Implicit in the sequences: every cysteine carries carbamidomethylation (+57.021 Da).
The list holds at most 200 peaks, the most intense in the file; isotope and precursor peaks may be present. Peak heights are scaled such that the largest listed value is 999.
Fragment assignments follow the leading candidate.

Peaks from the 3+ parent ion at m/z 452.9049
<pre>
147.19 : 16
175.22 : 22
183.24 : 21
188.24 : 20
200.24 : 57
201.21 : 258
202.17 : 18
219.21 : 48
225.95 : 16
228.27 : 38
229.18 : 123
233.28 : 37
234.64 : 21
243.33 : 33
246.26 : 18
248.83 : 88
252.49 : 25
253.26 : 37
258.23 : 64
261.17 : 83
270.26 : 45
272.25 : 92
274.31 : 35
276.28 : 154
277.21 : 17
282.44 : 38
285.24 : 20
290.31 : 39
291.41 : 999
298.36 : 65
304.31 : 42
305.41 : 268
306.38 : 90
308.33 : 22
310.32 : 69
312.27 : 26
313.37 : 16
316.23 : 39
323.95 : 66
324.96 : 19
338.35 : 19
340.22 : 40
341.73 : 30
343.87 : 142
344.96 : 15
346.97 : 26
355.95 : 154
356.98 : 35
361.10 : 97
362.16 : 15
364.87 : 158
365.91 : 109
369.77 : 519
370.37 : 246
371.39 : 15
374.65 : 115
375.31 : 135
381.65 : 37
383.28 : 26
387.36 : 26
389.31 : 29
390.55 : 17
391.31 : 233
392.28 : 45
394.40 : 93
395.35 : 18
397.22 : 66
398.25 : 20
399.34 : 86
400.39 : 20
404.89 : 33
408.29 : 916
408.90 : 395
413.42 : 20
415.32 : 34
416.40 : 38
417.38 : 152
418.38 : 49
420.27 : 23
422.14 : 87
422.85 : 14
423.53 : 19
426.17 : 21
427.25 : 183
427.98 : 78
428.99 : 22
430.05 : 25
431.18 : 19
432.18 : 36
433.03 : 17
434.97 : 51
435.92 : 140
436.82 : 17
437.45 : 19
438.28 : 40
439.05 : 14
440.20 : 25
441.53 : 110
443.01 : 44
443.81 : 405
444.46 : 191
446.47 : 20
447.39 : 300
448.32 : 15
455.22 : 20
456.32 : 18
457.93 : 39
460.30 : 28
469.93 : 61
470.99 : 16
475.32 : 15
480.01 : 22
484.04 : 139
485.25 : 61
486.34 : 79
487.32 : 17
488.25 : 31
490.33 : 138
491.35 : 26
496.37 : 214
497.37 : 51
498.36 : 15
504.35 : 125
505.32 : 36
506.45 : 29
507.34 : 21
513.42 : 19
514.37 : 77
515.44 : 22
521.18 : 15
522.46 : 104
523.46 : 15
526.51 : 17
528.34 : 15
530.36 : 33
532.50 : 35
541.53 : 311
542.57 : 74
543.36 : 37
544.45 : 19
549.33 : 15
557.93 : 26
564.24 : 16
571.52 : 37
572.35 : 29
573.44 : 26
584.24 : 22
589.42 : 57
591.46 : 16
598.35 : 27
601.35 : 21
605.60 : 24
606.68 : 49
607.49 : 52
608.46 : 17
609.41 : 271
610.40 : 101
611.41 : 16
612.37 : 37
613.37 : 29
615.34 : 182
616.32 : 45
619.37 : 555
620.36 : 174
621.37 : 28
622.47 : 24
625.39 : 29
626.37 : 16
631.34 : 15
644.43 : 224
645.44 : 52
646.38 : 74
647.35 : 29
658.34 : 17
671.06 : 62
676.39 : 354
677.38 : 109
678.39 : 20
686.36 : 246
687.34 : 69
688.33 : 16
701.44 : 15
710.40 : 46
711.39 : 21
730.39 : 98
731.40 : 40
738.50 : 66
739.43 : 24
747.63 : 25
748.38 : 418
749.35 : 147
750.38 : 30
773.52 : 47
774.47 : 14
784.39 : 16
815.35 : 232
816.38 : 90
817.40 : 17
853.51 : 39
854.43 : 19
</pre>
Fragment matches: b4^2+ (248.83), b2 (270.26), y2 (276.28), b5^2+ (305.41), b6^2+ (369.77), y6^2+ (374.65), y3 (391.31), y3 13C (392.28), b3 (399.34), b3 13C (400.39), b7^2+ (427.25), b8^2+ (484.04), b4 (496.37), b4 13C (497.37), y4 (504.35), y4 13C (505.32), b9^2+ (541.53), b5 (609.41), b5 13C (610.40), y5 (619.37), y5 13C (620.36), b6 (738.50), b6 13C (739.43), y6 (748.38), y6 13C (749.35), b7 (853.51), b7 13C (854.43)
Matches:
1. LREPLEDIDEK, probability 0.99
PTMs: none | Formula: C58H97N15O22 | Calculated mass: 1355.6933 Da | Precursor mass error: -0.3 ppm | Share of listed intensity explained: 28% | Cleavages seen: 8 of 10 | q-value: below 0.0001

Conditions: The biological material was derived from Eubacterium limosum. Sample conditions: strain: ATCC 8486; material: cells; medium: defined medium with 50 mM proline betaine; treatment: growth substrate proline betaine. Proteins were cut into peptides with trypsin. The measurements were made on Orbitrap Fusion. The fragment scans are low resolution (about ±0.5 m/z).